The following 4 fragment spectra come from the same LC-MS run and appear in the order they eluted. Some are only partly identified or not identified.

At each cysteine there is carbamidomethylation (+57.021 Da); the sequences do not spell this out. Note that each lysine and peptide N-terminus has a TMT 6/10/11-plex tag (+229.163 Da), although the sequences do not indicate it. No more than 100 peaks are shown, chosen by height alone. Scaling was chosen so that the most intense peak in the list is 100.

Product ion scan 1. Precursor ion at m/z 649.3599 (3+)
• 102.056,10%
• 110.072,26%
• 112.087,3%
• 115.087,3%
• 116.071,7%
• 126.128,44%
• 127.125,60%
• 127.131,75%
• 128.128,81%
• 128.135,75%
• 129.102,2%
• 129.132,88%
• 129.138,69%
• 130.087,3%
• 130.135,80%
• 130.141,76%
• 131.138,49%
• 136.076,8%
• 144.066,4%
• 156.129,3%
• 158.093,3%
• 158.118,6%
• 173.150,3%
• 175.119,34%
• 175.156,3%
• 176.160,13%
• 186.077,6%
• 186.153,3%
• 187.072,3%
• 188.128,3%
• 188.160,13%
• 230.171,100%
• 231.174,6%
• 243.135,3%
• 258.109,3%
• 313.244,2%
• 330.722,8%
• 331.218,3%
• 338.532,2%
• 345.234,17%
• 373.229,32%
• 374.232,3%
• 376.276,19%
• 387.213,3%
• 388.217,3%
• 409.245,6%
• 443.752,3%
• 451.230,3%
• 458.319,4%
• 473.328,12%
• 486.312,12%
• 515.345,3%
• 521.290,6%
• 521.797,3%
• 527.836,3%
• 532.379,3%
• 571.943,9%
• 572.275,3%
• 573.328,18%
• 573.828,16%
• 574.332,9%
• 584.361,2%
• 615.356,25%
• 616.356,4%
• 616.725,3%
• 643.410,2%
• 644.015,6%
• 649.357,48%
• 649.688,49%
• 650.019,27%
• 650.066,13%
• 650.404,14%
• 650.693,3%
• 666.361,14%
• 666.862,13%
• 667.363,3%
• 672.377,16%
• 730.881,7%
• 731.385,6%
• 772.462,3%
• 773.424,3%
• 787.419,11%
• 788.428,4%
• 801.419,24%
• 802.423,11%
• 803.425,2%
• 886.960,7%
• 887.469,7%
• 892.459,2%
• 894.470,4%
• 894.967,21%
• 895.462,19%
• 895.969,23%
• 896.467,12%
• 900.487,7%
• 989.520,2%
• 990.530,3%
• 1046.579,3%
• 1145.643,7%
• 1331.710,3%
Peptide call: E[Methyl]LEGEVE[Methyl]NEQKR
Estimated probability: 65%
Close rivals: E[Methyl]LEGEVENE[Methyl]QKR 25%
Localization is not certain.
Observed mass: 1945.058 Da
Annotation for the leading candidate: 102.056 imm E, 112.087 imm R-NH3, 126.128 reporter ion, 127.125 reporter ion, 127.131 reporter ion, 128.128 reporter ion, 128.135 reporter ion, 129.132 reporter ion, 129.138 reporter ion, 130.135 reporter ion, 130.141 reporter ion, 131.138 reporter ion, 158.093 y1-NH3, 175.119 y1, 230.171 cleaved tag, 231.174 cleaved tag M+1, 330.722 y3²⁺, 345.234 a1, 373.229 b1, 374.232 b1 M+1, 443.752 y5-NH3²⁺, 458.319 a2, 486.312 b2, 515.345 y2-NH3, 532.379 y2, 573.328 y7²⁺, 573.828 y7²⁺ M+1, 574.332 y7²⁺ M+2, 615.356 b3, 616.356 b3 M+1, 643.410 y3-NH3, 649.357 precursor³⁺, 649.688 precursor³⁺ M+1, 650.019 precursor³⁺ M+2, 666.361 y9²⁺, 666.862 y9²⁺ M+1, 667.363 y9²⁺ M+2, 672.377 b4, 730.881 y10²⁺, 731.385 y10²⁺ M+1, 773.424 a5, 787.419 y11²⁺, 801.419 b5, 802.423 b5 M+1, 803.425 b5 M+2, 900.487 b6, 1046.579 y6, 1145.643 y7, 1331.710 y9

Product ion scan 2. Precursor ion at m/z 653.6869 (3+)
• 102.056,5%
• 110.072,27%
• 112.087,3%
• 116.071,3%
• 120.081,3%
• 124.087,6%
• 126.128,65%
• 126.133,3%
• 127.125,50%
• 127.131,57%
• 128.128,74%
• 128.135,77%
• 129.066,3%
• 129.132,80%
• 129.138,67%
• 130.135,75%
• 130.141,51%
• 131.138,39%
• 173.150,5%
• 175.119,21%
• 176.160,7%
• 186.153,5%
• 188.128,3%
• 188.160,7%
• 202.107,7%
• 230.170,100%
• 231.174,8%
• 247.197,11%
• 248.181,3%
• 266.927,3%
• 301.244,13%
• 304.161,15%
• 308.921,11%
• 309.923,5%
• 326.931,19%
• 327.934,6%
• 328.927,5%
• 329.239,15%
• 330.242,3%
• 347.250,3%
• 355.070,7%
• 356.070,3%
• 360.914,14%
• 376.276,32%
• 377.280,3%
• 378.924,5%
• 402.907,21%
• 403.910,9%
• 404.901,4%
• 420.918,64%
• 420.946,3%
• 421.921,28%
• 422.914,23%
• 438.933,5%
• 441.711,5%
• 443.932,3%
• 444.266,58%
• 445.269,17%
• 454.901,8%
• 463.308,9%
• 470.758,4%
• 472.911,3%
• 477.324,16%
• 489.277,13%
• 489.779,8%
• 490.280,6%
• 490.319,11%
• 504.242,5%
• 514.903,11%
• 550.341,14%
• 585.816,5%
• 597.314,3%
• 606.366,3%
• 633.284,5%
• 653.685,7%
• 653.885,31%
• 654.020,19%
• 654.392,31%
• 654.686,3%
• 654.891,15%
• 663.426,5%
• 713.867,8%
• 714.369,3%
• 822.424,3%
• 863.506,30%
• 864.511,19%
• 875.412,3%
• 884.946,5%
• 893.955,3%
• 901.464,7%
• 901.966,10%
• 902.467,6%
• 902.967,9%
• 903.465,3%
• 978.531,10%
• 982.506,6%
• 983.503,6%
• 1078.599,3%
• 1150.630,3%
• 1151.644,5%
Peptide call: W[Dioxidation]GKDSEFEGGK
Estimated probability: 40%
Observed mass: 1958.039 Da
Annotation: 102.056 imm E, 120.081 imm F, 126.128 reporter ion, 126.133 reporter ion, 127.125 reporter ion, 127.131 reporter ion, 128.128 reporter ion, 128.135 reporter ion, 129.132 reporter ion, 129.138 reporter ion, 130.135 reporter ion, 130.141 reporter ion, 131.138 reporter ion, 230.170 cleaved tag, 231.174 cleaved tag M+1, 376.276 y1, 377.280 y1 M+1, 489.277 b4²⁺, 489.779 b4²⁺ M+1, 490.280 b4²⁺ M+2, 490.319 y3, 597.314 b6²⁺, 653.685 precursor³⁺, 982.506 y7, 983.503 y7 M+1

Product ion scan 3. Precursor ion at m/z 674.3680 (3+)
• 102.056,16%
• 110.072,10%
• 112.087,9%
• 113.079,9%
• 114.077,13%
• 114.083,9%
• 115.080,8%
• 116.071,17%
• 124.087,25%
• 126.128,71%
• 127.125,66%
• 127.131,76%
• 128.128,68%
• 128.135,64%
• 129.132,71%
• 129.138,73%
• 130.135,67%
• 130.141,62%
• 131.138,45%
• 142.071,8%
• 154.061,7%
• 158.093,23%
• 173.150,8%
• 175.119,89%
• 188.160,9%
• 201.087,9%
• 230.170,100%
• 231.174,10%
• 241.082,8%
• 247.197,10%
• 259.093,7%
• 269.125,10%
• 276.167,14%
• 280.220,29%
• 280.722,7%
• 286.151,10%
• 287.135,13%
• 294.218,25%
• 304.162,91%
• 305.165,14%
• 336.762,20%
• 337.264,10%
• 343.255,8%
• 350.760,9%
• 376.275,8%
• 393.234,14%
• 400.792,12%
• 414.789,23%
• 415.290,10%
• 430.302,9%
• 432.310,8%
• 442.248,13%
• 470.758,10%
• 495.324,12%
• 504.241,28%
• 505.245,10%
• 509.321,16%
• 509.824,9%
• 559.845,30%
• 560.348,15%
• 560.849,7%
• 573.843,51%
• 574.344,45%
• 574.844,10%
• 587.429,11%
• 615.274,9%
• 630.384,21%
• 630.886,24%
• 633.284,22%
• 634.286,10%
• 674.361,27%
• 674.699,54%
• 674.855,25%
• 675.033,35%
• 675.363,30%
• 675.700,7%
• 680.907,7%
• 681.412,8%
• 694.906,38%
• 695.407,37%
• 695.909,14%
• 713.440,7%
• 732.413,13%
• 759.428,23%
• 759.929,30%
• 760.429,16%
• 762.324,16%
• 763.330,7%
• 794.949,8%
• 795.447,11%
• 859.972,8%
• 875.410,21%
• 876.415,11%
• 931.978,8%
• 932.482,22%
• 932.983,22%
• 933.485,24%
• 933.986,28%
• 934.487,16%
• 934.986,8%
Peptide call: MWLKEIEEEAER
Estimated probability: 98%
PTMs: only the fixed ones
Explained intensity: 70%
Protein match: Inner centromere protein (Incenp, Q9WU62)
Organism: Mus musculus
Observed mass: 2020.082 Da
Stretches of unproven order: M1-K4, E9-A10
Annotation: 102.056 imm E, 112.087 imm R-NH3, 126.128 reporter ion, 127.125 reporter ion, 127.131 reporter ion, 128.128 reporter ion, 128.135 reporter ion, 129.132 reporter ion, 129.138 reporter ion, 130.135 reporter ion, 130.141 reporter ion, 131.138 reporter ion, 158.093 y1-NH3, 175.119 y1, 230.170 cleaved tag, 231.174 cleaved tag M+1, 286.151 y2-H2O, 287.135 y2-NH3, 304.162 y2, 305.165 y2 M+1, 504.241 y4, 505.245 y4 M+1, 509.321 b4²⁺, 509.824 b4²⁺ M+1, 573.843 b5²⁺, 574.344 b5²⁺ M+1, 574.844 b5²⁺ M+2, 615.274 y5-H2O, 630.384 b6²⁺, 630.886 b6²⁺ M+1, 633.284 y5, 634.286 y5 M+1, 674.361 precursor³⁺, 674.699 precursor³⁺ M+1, 675.033 precursor³⁺ M+2, 675.363 precursor³⁺ M+3, 694.906 b7²⁺, 695.407 b7²⁺ M+1, 695.909 b7²⁺ M+2, 759.428 b8²⁺, 759.929 b8²⁺ M+1, 760.429 b8²⁺ M+2, 762.324 y6, 763.330 y6 M+1, 875.410 y7, 876.415 y7 M+1

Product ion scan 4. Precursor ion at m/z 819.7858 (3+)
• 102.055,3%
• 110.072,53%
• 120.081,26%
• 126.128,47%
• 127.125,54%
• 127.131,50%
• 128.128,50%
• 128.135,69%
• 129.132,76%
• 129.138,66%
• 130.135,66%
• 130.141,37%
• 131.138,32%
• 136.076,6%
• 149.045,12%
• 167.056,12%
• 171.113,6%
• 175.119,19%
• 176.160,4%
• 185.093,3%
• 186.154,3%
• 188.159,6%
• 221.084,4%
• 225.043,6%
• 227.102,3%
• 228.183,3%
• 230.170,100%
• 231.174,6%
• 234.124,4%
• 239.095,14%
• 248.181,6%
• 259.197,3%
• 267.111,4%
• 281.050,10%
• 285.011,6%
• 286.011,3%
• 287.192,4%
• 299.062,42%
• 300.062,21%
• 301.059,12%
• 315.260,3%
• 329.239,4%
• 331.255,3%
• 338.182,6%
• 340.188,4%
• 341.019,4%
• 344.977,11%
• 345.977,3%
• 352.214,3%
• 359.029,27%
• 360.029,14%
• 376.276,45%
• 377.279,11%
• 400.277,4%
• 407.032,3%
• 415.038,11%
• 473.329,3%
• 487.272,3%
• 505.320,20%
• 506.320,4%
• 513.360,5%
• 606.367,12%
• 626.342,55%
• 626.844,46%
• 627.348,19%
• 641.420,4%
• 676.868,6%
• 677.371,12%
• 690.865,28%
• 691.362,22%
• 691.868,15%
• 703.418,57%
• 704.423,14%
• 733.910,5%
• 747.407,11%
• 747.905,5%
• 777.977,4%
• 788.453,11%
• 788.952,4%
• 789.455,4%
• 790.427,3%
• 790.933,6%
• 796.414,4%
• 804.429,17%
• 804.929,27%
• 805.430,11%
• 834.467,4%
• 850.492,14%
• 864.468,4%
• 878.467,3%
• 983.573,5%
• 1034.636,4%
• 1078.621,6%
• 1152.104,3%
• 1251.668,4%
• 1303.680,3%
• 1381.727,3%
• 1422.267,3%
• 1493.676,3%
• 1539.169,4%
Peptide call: GFKFDTD[Dehydrated]ELNFPTEK
Estimated probability: 65%
Close rivals: GFKFD[Dehydrated]TDELNFPTEK 20%
Localization is not certain.
Protein match: Sodium/potassium-transporting ATPase subunit alpha-2 (Atp1a2, Q6PIE5)
Organism: Mus musculus
Observed mass: 2456.336 Da
Annotation for the leading candidate: 102.055 imm E, 120.081 imm F, 126.128 reporter ion, 127.125 reporter ion, 127.131 reporter ion, 128.128 reporter ion, 128.135 reporter ion, 129.132 reporter ion, 129.138 reporter ion, 130.135 reporter ion, 130.141 reporter ion, 131.138 reporter ion, 230.170 cleaved tag, 231.174 cleaved tag M+1, 259.197 a1, 287.192 b1, 352.214 y4²⁺, 376.276 y1, 377.279 y1 M+1, 505.320 y2, 506.320 y2 M+1, 606.367 y3, 626.342 b7²⁺, 626.844 b7²⁺ M+1, 627.348 b7²⁺ M+2, 690.865 b8²⁺, 691.362 b8²⁺ M+1, 691.868 b8²⁺ M+2, 703.418 y4, 704.423 y4 M+1, 747.407 b9²⁺, 747.905 b9²⁺ M+1, 804.429 b10²⁺, 804.929 b10²⁺ M+1, 805.430 b10²⁺ M+2, 850.492 y5, 1251.668 b7, 1303.680 y9

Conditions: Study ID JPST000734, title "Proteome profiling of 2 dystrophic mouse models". The analysed material came from Mus musculus. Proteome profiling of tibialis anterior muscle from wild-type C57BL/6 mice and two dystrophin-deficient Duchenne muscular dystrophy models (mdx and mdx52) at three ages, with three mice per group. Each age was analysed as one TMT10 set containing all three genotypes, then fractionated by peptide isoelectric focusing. Recorded for this sample: strain: C57BL/6 background; material: tibialis anterior muscle; health: mixed: healthy and Duchenne muscular dystrophy models; time: 16 weeks of age; multiplexed genotypes: wild type, mdx, mdx52 (3 mice each); fraction: IEF fraction 69. Peptides were generated by digestion with trypsin. Peptides were fragmented with HCD and the spectra were recorded on Q Exactive.